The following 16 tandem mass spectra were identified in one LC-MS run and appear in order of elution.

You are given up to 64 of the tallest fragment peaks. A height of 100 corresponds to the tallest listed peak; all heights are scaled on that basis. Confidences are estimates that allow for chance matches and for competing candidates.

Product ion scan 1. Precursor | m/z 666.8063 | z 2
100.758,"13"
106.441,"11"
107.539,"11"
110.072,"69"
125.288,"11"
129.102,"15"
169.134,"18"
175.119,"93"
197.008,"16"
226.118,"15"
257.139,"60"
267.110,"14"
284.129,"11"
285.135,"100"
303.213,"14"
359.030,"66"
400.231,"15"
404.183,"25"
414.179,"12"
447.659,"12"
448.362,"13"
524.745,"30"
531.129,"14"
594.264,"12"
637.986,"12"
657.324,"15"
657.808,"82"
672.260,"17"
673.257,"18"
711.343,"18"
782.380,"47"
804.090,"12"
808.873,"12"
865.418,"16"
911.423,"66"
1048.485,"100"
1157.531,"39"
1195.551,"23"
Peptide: HFHEAGYTSAGR
Probability: 99%
Calculated mass: 1331.6007 Da; Explained intensity: 64%; Backbone bonds with an ion: 6 of 11; Protein's organism: Mycobacterium tuberculosis; Residues whose order the peaks leave open: G6-G11
Annotated peaks: {"y1 +R": 175.119, "y7": 711.343, "y8 +A": 782.380, "y9 +E": 911.423, "y10 +H": 1048.485, "y10++": 524.745, "y11 +F": 1195.551, "b2 +HF": 285.135, "b3-H2O": 404.183, "a2": 257.139, "precursor-H2O++": 657.808, "int HE": 267.110, "int FHE": 414.179, "imm. H": 110.072}

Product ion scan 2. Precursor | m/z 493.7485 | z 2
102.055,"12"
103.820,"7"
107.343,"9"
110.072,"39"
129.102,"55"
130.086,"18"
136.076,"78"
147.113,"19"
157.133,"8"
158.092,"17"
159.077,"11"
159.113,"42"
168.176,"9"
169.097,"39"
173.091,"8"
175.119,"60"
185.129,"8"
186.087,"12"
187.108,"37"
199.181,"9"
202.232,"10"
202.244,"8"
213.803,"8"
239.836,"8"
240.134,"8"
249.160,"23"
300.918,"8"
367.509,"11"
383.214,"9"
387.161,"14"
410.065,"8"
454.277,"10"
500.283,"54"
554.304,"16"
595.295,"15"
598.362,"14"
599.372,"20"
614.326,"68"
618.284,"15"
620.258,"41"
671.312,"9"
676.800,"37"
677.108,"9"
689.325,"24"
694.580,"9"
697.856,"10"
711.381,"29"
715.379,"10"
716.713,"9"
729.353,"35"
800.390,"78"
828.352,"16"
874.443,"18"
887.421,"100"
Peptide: VSADNPVER
Probability: 99%
Calculated mass: 985.4829 Da; Explained intensity: 45%; Backbone bonds with an ion: 6 of 8; Protein's organism: Mycobacterium tuberculosis; Residues whose order the peaks leave open: P6-E8
Annotated peaks: {"y1 +R": 175.119, "y4 +PVE": 500.283, "y5 +N": 614.326, "y6 +D": 729.353, "y7 +A": 800.390, "y8 +S": 887.421, "b2 +VS": 187.108, "y1-NH3": 158.092, "b2-H2O": 169.097, "b3-H2O": 240.134, "a2": 159.113, "int SA": 159.077, "imm. E": 102.055}

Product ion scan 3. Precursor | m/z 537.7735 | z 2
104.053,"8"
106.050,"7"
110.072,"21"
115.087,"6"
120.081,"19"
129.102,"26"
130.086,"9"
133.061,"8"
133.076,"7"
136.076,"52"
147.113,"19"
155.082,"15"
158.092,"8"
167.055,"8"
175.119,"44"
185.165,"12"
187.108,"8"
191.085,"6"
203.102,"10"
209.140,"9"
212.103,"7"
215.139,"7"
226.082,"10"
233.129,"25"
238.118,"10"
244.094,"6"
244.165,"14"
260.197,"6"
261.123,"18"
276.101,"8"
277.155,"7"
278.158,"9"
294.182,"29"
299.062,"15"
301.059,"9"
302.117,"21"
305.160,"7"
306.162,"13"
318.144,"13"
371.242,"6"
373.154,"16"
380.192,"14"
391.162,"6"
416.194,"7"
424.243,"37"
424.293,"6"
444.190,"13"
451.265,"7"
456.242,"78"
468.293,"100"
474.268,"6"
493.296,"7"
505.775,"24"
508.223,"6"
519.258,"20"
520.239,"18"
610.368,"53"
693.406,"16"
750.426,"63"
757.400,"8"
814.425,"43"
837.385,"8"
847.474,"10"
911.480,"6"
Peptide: YPGM[+15.9949]AAPPVR
Probability: 99%
Calculated mass: 1073.5328 Da; Explained intensity: 65%; Backbone bonds with an ion: 7 of 9; Protein's organism: Mycobacterium tuberculosis; Residues whose order the peaks leave open: P8-V9
Annotated peaks: {"y1 +R": 175.119, "y3 +PV": 371.242, "y4 +P": 468.293, "y6 +AA": 610.368, "y7 +M[+15.9949]": 757.400, "y8 +G": 814.425, "y9 +P": 911.480, "y9++": 456.242, "b2 +YP": 261.123, "b3 +G": 318.144, "y1-NH3": 158.092, "y4-NH3": 451.265, "y7-CH4SO": 693.406, "y8-CH4SO": 750.426, "y9-CH4SO": 847.474, "y9-CH4SO++": 424.243, "a2": 233.129, "precursor-CH4SO++": 505.775, "int PG": 155.082, "int GM[+15.9949]A": 276.101, "int PPV": 294.182, "int PGM[+15.9949]": 302.117, "int PGM[+15.9949]A": 373.154, "int PGM[+15.9949]AA": 444.190, "imm. M": 104.053, "imm. Y": 136.076}

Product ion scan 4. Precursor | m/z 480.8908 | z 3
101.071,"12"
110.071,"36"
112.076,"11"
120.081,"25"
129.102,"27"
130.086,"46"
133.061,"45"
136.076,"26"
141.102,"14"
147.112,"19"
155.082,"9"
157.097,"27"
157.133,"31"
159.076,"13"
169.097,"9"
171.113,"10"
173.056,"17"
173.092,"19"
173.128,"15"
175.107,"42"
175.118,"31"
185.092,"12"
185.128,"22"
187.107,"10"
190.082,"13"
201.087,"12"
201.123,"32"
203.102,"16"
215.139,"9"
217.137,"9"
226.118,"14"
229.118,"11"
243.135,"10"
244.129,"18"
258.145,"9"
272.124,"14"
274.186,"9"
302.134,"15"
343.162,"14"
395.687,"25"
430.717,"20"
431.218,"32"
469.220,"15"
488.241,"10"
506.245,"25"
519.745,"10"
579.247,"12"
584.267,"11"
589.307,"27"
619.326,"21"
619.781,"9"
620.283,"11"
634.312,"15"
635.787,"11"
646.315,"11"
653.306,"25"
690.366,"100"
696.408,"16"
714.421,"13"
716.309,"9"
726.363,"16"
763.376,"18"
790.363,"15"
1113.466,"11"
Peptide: TTAETFHAM[+15.9949]YPR
Probability: 99%
Calculated mass: 1439.6503 Da; Explained intensity: 30%; Backbone bonds with an ion: 7 of 11; Protein's organism: Mycobacterium tuberculosis; Residues whose order the peaks leave open: A8-P11
Annotated peaks: {"y1 +R": 175.118, "y5": 653.306, "y6 +H": 790.363, "y6++": 395.687, "y7++ +F": 469.220, "y8++ +T": 519.745, "y9++ +E": 584.267, "y10++ +A": 619.781, "b2 +TT": 203.102, "y5-CH4SO": 589.307, "y6-CH4SO": 726.363, "b2-H2O": 185.092, "a2": 175.107, "int TAE": 302.134, "imm. H": 110.071, "imm. F": 120.081, "imm. Y": 136.076, "y10++ isotope": 620.283}

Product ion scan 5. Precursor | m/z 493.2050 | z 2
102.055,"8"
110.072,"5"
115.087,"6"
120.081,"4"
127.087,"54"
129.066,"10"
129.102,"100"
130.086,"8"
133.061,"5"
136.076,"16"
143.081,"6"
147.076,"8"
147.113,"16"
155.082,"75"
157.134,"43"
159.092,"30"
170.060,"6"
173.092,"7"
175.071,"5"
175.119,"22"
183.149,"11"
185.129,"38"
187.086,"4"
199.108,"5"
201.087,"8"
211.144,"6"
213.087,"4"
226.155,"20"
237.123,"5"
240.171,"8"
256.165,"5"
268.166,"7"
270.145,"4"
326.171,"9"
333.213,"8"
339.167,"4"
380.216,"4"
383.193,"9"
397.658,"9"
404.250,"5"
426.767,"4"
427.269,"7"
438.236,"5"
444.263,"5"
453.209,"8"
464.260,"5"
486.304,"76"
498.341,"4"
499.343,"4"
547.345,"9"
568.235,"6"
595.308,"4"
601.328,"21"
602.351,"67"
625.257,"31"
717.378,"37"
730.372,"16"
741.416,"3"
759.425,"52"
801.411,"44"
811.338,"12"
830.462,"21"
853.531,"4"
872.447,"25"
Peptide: SSWGDYDR
Probability: 90%
Calculated mass: 984.3937 Da; Explained intensity: 14%; Backbone bonds with an ion: 5 of 7; Protein's organism: Mycobacterium tuberculosis; Residues whose order the peaks leave open: Y6-D7
Annotated peaks: {"y1 +R": 175.119, "y3 +YD": 453.209, "y4 +D": 568.235, "y5 +G": 625.257, "y6 +W": 811.338, "b2 +SS": 175.071, "y6-NH3++": 397.658, "a2": 147.076, "imm. Y": 136.076, "imm. W": 159.092}
Probable co-eluting peptide: LAAEDPTLR, charge 2, m/z 493.27; its peaks: b2 185.129, b3 256.165, y4 486.304, y5 601.328, y6 730.372, y7 801.411, y8 872.447

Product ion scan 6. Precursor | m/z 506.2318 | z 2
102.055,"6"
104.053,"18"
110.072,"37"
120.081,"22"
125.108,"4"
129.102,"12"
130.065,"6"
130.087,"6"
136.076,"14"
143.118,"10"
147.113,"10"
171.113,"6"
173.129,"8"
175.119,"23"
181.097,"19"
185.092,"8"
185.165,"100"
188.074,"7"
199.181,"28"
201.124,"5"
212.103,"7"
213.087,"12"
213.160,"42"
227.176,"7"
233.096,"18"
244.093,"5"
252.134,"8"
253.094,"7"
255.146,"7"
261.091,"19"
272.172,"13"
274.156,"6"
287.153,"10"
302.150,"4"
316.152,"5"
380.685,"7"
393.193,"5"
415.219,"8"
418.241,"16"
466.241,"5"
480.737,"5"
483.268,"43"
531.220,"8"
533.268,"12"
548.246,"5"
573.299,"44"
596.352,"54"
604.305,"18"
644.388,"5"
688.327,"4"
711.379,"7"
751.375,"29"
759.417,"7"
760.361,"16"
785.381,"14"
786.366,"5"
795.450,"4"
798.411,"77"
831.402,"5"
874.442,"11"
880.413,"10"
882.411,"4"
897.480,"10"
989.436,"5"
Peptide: MEFADGSVR
Probability: 99%
Calculated mass: 1010.4491 Da; Explained intensity: 20%; Backbone bonds with an ion: 6 of 8; Protein's organism: Mycobacterium tuberculosis; Residues whose order the peaks leave open: G6-V8
Annotated peaks: {"y1 +R": 175.119, "y4 +GSV": 418.241, "y5 +D": 533.268, "y6 +A": 604.305, "y7 +F": 751.375, "y8 +E": 880.413, "b2 +ME": 261.091, "a2": 233.096, "imm. E": 102.055, "imm. M": 104.053, "imm. F": 120.081}
Probable co-eluting peptide: LVSDIPNPR, charge 2, m/z 505.78; its peaks: b2 213.160, y2 272.172, b4 415.219, y4 483.268, y5 596.352, y6 711.379, y7 798.411, y8 897.480

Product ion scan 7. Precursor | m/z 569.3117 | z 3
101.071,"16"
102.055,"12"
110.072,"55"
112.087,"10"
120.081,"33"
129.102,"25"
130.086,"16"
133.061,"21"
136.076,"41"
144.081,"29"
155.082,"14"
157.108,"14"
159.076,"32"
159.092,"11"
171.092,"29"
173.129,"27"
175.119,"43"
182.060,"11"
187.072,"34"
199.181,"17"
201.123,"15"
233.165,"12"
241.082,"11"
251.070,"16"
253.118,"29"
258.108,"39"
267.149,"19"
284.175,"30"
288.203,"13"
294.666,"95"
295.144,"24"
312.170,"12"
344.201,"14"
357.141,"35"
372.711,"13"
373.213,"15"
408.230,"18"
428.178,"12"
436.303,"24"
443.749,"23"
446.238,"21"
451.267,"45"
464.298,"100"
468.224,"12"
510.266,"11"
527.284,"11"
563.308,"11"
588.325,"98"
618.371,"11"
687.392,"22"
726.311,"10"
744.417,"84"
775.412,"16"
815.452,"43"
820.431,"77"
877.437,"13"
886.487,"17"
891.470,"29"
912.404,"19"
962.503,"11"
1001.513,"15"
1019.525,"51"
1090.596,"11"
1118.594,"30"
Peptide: RPPIPGSDAAGVHYLR
Probability: 99%
Calculated mass: 1704.9060 Da; Explained intensity: 71%; Backbone bonds with an ion: 12 of 15; Protein's organism: Mycobacterium tuberculosis; Residues whose order the peaks leave open: P2-I4, P5-G6
Annotated peaks: {"y1 +R": 175.119, "y2 +L": 288.203, "y3 +Y": 451.267, "y4 +H": 588.325, "y4++": 294.666, "y5 +V": 687.392, "y5++": 344.201, "y6 +G": 744.417, "y6++": 372.711, "y7 +A": 815.452, "y7++": 408.230, "y8 +A": 886.487, "y8++": 443.749, "y9 +D": 1001.513, "y15++": 775.412, "b4": 464.298, "b6 +PG": 618.371, "b8 +SD": 820.431, "b9 +A": 891.470, "b9++": 446.238, "b10 +A": 962.503, "b11 +G": 1019.525, "b11++": 510.266, "b12 +V": 1118.594, "y1-H2O": 157.108, "a4": 436.303, "a12": 1090.596, "precursor-H2O+++": 563.308, "int PG": 155.082, "int DA-CO": 159.076, "int DA": 187.072, "int DAA": 258.108, "int PGSD": 357.141, "int PGSDA": 428.178, "imm. H": 110.072, "imm. R-NH3": 112.087, "imm. Y": 136.076}

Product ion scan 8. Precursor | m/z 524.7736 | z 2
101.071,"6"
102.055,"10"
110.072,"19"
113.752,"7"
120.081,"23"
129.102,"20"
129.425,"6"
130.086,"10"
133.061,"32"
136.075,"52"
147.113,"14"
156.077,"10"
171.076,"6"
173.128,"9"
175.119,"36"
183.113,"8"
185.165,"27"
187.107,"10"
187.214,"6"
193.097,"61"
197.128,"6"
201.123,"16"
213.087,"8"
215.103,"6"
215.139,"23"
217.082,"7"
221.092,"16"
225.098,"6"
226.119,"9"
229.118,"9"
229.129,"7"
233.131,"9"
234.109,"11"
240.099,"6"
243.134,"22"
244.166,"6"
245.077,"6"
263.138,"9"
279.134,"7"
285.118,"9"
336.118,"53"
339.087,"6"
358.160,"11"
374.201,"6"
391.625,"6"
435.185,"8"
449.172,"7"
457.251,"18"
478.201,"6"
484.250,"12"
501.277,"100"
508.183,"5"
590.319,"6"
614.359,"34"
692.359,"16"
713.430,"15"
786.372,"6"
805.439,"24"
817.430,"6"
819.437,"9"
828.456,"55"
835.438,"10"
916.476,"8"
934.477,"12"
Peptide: GYDVLPQTR
Probability: 99%
Calculated mass: 1047.5349 Da; Explained intensity: 47%; Backbone bonds with an ion: 5 of 8; Protein's organism: Mycobacterium tuberculosis; Residues whose order the peaks leave open: G1-Y2, P6-T8
Annotated peaks: {"y1 +R": 175.119, "y4 +PQT": 501.277, "y5 +L": 614.359, "y6 +V": 713.430, "y7 +D": 828.456, "b2 +GY": 221.092, "b3 +D": 336.118, "b4 +V": 435.185, "y4-NH3": 484.250, "a2": 193.097, "int DV-CO": 187.107, "int DV": 215.103, "int PQ": 226.119, "imm. Q": 101.071, "imm. Y": 136.075}

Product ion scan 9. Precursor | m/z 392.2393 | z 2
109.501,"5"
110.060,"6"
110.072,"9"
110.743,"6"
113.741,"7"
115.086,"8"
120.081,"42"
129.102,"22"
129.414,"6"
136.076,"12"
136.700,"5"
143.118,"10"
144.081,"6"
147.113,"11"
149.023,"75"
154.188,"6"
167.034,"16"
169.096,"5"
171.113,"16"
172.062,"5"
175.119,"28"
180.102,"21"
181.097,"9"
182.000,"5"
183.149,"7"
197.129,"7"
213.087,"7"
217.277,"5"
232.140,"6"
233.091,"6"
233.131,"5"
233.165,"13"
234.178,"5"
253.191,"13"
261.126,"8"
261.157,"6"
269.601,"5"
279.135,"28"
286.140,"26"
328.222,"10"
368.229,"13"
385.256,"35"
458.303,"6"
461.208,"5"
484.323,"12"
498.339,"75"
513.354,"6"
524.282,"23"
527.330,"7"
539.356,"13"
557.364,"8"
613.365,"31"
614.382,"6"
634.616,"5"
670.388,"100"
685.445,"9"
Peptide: IGDLPIR
Probability: 99%
Calculated mass: 782.4650 Da; Explained intensity: 39%; Backbone bonds with an ion: 5 of 6; Protein's organism: Mycobacterium tuberculosis; Residues whose order the peaks leave open: P5-I6
Annotated peaks: {"y1 +R": 175.119, "y3 +PI": 385.256, "y4 +L": 498.339, "y5 +D": 613.365, "y6 +G": 670.388, "b2 +IG": 171.113, "b3 +D": 286.140, "y3-NH3": 368.229, "a2": 143.118}

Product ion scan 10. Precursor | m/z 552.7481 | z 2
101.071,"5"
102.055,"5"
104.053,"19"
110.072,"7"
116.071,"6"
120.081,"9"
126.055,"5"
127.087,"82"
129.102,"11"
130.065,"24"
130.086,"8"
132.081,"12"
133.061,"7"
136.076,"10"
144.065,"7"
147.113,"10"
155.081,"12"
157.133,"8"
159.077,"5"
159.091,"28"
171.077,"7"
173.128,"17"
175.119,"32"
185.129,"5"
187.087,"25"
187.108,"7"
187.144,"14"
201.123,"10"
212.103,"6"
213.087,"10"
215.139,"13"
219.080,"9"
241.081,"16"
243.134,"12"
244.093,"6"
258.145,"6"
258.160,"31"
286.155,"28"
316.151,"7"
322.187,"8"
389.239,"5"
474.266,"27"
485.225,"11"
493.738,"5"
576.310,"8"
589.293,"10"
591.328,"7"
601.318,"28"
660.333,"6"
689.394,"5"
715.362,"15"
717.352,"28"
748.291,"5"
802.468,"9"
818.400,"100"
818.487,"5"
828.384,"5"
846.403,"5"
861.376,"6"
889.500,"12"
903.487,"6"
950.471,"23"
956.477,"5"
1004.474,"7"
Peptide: [+42.0106]-TDMNPDIEK
Probability: 90%
Calculated mass: 1103.4805 Da; Explained intensity: 16%; Backbone bonds with an ion: 6 of 8; Protein's organism: Mycobacterium tuberculosis; Residues whose order the peaks leave open: P5-D6, I7-E8
Annotated peaks: {"y1 +K": 147.113, "y3 +IE": 389.239, "y5 +PD": 601.318, "y6 +N": 715.362, "y7 +M": 846.403, "b1 +[+42.0106]-T": 144.065, "y1-H2O": 129.102, "y1-NH3": 130.086, "y2-H2O": 258.145, "y7-H2O": 828.384, "b2-H2O": 241.081, "a1": 116.071, "imm. E": 102.055, "imm. M": 104.053}

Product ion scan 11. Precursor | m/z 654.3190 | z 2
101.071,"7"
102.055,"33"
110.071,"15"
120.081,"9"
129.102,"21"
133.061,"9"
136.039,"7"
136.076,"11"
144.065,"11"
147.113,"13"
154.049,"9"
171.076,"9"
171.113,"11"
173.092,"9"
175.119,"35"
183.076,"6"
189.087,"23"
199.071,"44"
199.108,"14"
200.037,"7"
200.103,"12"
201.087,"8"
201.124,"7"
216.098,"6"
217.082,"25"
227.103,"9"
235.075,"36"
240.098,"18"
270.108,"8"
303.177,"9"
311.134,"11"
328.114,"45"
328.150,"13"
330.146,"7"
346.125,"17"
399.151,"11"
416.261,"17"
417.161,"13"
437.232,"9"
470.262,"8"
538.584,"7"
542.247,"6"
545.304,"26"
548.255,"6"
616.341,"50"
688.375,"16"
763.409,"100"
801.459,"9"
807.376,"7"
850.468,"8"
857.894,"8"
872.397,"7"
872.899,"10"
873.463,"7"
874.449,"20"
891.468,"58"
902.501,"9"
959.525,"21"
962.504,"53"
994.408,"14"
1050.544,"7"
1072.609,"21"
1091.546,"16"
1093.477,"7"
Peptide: DTEAQFAELQR
Probability: 90%
Calculated mass: 1306.6153 Da; Explained intensity: 61%; Backbone bonds with an ion: 9 of 10; Protein's organism: Mycobacterium tuberculosis; Residues whose order the peaks leave open: D1-T2
Annotated peaks: {"y1 +R": 175.119, "y2 +Q": 303.177, "y3 +L": 416.261, "y4 +E": 545.304, "y5 +A": 616.341, "y6 +F": 763.409, "y7 +Q": 891.468, "y8 +A": 962.504, "y9 +E": 1091.546, "b2 +DT": 217.082, "b3 +E": 346.125, "b4 +A": 417.161, "y7-H2O": 873.463, "y7-NH3": 874.449, "y7-H2O++": 437.232, "b2-H2O": 199.071, "b3-H2O": 328.114, "b4-H2O": 399.151, "a2": 189.087, "int EA-CO": 173.092, "int EA-H2O": 183.076, "int AQ": 200.103, "int EA": 201.087, "imm. Q": 101.071, "imm. E": 102.055, "imm. F": 120.081}

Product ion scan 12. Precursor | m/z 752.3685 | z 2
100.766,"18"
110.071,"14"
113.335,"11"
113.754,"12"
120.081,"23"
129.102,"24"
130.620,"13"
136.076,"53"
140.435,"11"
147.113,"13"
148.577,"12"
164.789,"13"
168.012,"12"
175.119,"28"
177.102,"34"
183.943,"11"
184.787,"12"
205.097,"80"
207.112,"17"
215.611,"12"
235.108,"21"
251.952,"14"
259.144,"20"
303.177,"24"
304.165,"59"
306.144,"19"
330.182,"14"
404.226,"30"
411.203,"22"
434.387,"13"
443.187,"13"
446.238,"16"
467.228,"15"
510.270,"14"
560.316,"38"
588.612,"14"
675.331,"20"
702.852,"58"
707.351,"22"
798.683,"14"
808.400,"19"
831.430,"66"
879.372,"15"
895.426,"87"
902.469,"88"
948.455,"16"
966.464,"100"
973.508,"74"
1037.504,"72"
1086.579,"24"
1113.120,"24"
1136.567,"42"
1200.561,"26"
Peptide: GFVYAASTM[+15.9949]GVTGAR
Probability: 99%
Calculated mass: 1502.7188 Da; Explained intensity: 69%; Backbone bonds with an ion: 11 of 14; Protein's organism: Mycobacterium tuberculosis; Residues whose order the peaks leave open: G1-F2, G10-V11, G13-A14
Annotated peaks: {"y1 +R": 175.119, "y3 +GA": 303.177, "y4 +T": 404.226, "y6 +GV": 560.316, "y7 +M[+15.9949]": 707.351, "y8 +T": 808.400, "y9 +S": 895.426, "y10 +A": 966.464, "y11 +A": 1037.504, "y12 +Y": 1200.561, "b2 +GF": 205.097, "b3 +V": 304.165, "b4 +Y": 467.228, "y9-CH4SO": 831.430, "y10-CH4SO": 902.469, "y10-H2O": 948.455, "y11-CH4SO": 973.508, "y12-CH4SO": 1136.567, "a2": 177.102, "int YA-CO": 207.112, "int YA": 235.108, "int YAA": 306.144, "imm. F": 120.081, "imm. Y": 136.076}

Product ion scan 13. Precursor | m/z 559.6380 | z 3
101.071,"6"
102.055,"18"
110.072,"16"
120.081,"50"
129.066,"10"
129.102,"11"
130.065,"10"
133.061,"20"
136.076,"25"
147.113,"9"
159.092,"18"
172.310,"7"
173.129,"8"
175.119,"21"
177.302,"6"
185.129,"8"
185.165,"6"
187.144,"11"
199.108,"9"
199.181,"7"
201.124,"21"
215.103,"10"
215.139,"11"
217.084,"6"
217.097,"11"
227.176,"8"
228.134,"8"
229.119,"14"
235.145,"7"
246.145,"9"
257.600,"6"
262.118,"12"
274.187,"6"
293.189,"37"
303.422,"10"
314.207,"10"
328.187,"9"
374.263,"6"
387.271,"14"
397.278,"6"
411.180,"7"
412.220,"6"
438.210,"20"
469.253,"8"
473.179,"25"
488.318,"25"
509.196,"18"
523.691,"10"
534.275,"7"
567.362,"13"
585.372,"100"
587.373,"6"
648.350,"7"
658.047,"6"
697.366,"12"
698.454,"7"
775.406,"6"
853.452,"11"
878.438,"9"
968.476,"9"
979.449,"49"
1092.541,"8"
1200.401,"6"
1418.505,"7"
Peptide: AGTAHPISEDLPTLVR
Probability: 99%
Calculated mass: 1675.8893 Da; Explained intensity: 42%; Backbone bonds with an ion: 9 of 15; Protein's organism: Mycobacterium tuberculosis; Residues whose order the peaks leave open: A1-G2, T3-H5, P6-I7, S8-D10
Annotated peaks: {"y1 +R": 175.119, "y2 +V": 274.187, "y3 +L": 387.271, "y4 +T": 488.318, "y5 +P": 585.372, "y5++": 293.189, "y6 +L": 698.454, "b2 +AG": 129.066, "b5 +TAH": 438.210, "b7 +PI": 648.350, "b10 +SED": 979.449, "b11 +L": 1092.541, "y5-H2O": 567.362, "a2": 101.071, "int TLV": 314.207, "imm. E": 102.055, "imm. H": 110.072}

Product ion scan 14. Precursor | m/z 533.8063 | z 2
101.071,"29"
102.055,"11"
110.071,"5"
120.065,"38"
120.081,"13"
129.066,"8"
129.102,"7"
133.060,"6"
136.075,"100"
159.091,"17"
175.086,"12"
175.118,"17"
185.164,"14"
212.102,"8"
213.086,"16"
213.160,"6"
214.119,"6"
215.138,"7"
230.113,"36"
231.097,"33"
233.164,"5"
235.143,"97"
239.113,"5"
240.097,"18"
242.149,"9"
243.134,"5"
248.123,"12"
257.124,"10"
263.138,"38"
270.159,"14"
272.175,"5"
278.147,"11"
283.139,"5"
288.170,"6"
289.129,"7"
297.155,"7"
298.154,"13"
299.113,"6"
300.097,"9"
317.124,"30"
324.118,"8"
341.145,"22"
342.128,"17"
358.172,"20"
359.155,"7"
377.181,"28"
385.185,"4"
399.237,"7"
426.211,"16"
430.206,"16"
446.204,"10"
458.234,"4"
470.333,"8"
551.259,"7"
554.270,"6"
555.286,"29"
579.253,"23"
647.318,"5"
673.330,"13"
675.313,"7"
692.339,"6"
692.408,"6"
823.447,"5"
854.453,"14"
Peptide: VIWLPPADR
Probability: 90%
Calculated mass: 1065.5971 Da; Explained intensity: 12%; Backbone bonds with an ion: 5 of 8; Protein's organism: Mycobacterium tuberculosis; Residues whose order the peaks leave open: V1-I2, P6-D8
Annotated peaks: {"y1 +R": 175.118, "y4 +PAD": 458.234, "y5 +P": 555.286, "y5++": 278.147, "y7 +WL": 854.453, "b2 +VI": 213.160, "b3 +W": 399.237, "a2": 185.164, "imm. W": 159.091}

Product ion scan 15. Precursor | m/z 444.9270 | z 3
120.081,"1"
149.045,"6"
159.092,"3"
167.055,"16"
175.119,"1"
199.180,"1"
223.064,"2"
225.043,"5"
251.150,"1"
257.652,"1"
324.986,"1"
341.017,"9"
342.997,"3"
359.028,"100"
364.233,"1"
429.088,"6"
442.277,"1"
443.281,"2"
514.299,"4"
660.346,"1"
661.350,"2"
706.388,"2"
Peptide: HLLINDLPIER
Probability: 90%
Calculated mass: 1331.7561 Da; Explained intensity: 6%; Backbone bonds with an ion: 5 of 10; Protein's organism: Mycobacterium tuberculosis; Residues whose order the peaks leave open: H1-L2, I4-D6, P8-E10
Annotated peaks: {"y1 +R": 175.119, "y4 +PIE": 514.299, "y4++": 257.652, "b2 +HL": 251.150, "b3 +L": 364.233, "b6 +IND": 706.388}

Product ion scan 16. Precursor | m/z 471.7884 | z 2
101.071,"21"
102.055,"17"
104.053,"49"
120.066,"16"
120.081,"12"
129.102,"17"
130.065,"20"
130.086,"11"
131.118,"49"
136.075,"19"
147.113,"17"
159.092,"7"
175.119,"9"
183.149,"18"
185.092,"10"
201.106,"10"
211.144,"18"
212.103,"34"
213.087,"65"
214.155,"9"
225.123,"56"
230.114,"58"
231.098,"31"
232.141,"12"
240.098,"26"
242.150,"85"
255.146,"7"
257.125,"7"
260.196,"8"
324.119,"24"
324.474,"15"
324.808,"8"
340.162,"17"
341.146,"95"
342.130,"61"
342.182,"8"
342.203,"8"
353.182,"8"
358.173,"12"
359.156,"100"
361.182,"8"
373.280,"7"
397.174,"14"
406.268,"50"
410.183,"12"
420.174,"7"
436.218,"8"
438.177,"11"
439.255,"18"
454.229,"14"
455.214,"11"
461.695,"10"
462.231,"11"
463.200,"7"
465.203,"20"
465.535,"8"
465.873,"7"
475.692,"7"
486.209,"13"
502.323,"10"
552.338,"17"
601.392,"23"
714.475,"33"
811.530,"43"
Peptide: MPLVEIIK
Probability: 99%
Calculated mass: 941.5620 Da; Explained intensity: 21%; Backbone bonds with an ion: 7 of 7; Protein's organism: Mycobacterium tuberculosis; Residues whose order the peaks leave open: none
Annotated peaks: {"y1 +K": 147.113, "y2 +I": 260.196, "y3 +I": 373.280, "y4 +E": 502.323, "y5 +V": 601.392, "y6 +L": 714.475, "y7 +P": 811.530, "y7++": 406.268, "b3 +MPL": 342.182, "y1-H2O": 129.102, "y1-NH3": 130.086, "a2": 201.106, "imm. E": 102.055, "imm. M": 104.053}

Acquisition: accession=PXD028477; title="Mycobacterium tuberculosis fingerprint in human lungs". Organisms in this study: Homo sapiens and Mycobacterium tuberculosis H37Rv. Sample details: material: exhaled breath condensate; extract: total protein, trypsin digest. The sample was digested using trypsin. Note that the instrument was Q Exactive HF-X.